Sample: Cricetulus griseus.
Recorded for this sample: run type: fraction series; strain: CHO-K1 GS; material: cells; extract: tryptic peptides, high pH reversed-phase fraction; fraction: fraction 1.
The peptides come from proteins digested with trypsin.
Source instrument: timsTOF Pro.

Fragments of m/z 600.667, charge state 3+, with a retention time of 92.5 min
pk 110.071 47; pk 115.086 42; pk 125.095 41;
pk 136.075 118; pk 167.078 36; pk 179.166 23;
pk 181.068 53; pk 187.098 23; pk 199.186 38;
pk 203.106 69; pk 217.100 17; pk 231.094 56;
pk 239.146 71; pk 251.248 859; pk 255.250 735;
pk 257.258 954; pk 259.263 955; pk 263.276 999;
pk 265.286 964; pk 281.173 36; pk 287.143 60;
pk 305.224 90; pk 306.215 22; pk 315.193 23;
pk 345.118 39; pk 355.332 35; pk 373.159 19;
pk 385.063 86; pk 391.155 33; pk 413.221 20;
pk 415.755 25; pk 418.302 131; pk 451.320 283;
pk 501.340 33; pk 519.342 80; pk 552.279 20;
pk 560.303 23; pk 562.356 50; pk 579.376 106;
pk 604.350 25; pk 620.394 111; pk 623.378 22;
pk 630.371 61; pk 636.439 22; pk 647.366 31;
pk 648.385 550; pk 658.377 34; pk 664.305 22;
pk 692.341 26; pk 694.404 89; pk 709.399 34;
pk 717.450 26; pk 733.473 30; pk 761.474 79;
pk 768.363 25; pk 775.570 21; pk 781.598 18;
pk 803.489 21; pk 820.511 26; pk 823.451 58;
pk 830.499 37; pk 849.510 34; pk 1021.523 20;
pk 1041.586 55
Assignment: [+304.2071]-ITELSEEDQK[+304.2071]
Assignment confidence: 99%
Chemical formula: C65[13C]14H132N14[15N]4O28
Bond coverage: 8 of 9
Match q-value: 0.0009
Species: Cricetulus griseus
Measured neutral mass: 1798.979 Da
Stretches of unproven order: S5-E6
Marked peaks: b1 at 418.302, y1 at 451.320, b2-H2O at 501.340, b2 at 519.342, y2-NH3 at 562.356, y2 at 579.376, a3 at 620.394, b3-H2O at 630.371, b3 at 648.385, y3 at 694.404, a4 at 733.473, b4 at 761.474, y4 at 823.451, b5-H2O at 830.499, y6-H2O at 1021.523